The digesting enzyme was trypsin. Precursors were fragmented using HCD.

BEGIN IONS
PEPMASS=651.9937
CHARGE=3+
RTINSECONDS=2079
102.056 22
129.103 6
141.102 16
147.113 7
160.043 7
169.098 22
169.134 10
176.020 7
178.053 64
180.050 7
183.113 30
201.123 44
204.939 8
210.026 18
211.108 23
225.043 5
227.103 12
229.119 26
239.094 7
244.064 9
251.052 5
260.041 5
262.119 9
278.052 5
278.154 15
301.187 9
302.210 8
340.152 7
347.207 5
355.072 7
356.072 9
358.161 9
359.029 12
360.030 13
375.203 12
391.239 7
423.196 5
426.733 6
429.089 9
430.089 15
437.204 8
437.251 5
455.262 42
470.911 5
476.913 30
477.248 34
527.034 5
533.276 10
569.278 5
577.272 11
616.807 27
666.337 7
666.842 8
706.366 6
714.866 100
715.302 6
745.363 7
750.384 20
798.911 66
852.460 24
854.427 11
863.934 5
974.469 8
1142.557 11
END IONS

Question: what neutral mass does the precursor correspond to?
That works out to 1952.959 Da: (m/z − 1.00728) × 3.

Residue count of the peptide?
Peptide length = 21 residues.

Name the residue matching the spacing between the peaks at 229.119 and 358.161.
The gap is 129.042, which matches glutamate (E), residue mass 129.043.

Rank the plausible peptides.
EVEPAPVGGEHPSAAAPGPGK, probability 0.99

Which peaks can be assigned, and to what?
y1 147.11
y3 301.19
y5 455.26
y10 852.46
y10^2+ 426.73
y14^2+ 616.81
y15^2+ 666.34
y16^2+ 714.87
y17^2+ 750.38
y18^2+ 798.91
b2 229.12
b3 358.16
y1-18 129.10
y19-18^2+ 854.43
b2-18 211.11
b3-18 340.15
b4-18 437.20
a1 102.06
a2 201.12
internal PA-28 141.10
internal PA 169.10
internal EP 227.10
internal PVGGEH 577.27
y15^2+ M+1 666.84

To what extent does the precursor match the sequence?
The theoretical m/z is 651.9937, which gives an error of 0.0 ppm.